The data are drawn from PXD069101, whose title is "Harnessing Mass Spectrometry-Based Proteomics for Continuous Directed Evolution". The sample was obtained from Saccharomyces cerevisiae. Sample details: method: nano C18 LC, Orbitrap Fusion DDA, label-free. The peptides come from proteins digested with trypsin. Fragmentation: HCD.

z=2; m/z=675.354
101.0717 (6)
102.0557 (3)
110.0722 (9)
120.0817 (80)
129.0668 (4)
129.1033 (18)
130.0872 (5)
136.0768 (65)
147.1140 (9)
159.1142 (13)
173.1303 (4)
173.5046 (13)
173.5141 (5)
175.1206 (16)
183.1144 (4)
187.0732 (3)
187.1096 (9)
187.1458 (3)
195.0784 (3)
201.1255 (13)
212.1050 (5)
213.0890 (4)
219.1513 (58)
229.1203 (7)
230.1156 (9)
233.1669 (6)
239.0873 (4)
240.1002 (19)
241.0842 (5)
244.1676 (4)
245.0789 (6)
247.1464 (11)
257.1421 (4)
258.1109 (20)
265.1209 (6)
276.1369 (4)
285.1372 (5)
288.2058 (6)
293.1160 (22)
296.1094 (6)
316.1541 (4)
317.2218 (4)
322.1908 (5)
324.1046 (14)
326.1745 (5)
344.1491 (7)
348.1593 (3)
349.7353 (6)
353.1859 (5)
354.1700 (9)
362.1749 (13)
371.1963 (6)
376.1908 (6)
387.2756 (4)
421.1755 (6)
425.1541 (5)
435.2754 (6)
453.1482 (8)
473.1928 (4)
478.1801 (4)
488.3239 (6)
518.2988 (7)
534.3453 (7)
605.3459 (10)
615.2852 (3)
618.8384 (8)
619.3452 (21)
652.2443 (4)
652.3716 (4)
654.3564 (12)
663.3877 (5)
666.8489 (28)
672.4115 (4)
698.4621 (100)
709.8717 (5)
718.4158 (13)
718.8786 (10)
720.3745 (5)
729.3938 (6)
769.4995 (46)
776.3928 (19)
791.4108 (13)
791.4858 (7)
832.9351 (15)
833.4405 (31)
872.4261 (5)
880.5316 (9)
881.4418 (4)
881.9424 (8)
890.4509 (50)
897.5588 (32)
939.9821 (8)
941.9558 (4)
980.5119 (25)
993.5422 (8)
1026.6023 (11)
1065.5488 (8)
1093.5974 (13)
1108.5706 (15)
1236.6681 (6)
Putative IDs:
* C[Carbamidomethyl]YEQAPLTVLR (99%)
Modified residues: carbamidomethylation on C1 | Monoisotopic mass: 1348.6809 Da | Intensity explained: 29% | Bond coverage: 8 of 10 | From protein: Argininosuccinate synthase (ARG1, P22768) | Residues: 284-294 | Species: Saccharomyces cerevisiae | Specificity: one end was not made by the enzyme | Residues whose order the peaks leave open: C1-Y2, P6-L7
Peak labels:
175.1206: y1
288.2058: y2
387.2756: y3
488.3239: y4
698.4621: y6
349.7353: y6^2
769.4995: y7
897.5588: y8
1026.6023: y9
324.1046: b2
453.1482: b3
652.2443: b5
880.5316: y8-NH3
296.1094: a2
425.1541: a3
421.1755: int YEQ
101.0717: imm(Q)
102.0557: imm(E)
136.0768: imm(Y)